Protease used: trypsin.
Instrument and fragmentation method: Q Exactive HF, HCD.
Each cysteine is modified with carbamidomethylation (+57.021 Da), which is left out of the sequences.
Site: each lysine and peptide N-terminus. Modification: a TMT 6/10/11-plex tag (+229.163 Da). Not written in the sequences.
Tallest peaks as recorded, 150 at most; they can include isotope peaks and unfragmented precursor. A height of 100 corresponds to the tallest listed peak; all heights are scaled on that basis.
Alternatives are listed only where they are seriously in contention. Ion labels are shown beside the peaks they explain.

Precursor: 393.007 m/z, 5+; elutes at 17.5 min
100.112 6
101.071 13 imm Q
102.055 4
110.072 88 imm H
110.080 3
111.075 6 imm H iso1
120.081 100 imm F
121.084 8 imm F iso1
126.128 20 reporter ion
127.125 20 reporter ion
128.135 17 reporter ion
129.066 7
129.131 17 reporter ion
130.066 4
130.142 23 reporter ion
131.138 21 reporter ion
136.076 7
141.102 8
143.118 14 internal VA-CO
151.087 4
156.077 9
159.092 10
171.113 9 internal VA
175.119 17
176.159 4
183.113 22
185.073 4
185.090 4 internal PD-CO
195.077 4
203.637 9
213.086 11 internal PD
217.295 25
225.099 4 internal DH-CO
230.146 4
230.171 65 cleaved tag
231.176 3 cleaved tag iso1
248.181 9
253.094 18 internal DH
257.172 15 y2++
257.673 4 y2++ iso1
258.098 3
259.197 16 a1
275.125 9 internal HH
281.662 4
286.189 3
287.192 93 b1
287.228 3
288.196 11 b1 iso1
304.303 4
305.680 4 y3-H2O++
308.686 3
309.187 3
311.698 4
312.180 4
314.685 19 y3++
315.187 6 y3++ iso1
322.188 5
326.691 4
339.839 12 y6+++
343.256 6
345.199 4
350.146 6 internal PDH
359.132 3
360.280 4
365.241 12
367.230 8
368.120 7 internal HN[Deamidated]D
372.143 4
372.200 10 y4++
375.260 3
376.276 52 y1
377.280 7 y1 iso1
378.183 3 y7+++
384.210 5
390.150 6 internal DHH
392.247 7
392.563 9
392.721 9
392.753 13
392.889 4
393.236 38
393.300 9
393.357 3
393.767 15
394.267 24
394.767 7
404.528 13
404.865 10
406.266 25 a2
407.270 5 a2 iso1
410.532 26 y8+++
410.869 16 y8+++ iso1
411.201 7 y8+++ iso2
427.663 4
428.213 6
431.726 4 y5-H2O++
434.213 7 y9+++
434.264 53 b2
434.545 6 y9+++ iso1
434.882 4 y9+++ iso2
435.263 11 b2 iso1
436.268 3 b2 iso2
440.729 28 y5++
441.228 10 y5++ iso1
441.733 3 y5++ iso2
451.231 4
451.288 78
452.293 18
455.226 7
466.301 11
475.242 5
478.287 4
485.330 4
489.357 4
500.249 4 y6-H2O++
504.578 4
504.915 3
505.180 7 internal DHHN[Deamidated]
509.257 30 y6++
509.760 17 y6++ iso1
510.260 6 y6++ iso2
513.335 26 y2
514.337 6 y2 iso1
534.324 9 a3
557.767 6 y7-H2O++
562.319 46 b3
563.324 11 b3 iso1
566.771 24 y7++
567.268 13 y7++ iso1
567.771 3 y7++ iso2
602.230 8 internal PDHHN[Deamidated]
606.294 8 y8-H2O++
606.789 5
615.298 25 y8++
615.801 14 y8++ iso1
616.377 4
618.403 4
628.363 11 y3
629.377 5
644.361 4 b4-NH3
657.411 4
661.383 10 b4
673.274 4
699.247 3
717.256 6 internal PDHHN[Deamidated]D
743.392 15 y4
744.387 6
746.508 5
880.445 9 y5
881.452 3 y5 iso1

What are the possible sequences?
GFQVAPDHHN[Deamidated]DHK (very strong)

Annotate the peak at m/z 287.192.
What appears at m/z 287.192 is b1, namely the first residue (G), charge 1+.

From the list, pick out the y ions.
y1, y2, y3, y4, y5, y6, y7, y8 and y9.

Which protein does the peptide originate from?
Cytoplasmic aconitate hydratase (Aco1, Q63270), residues 401 to 413.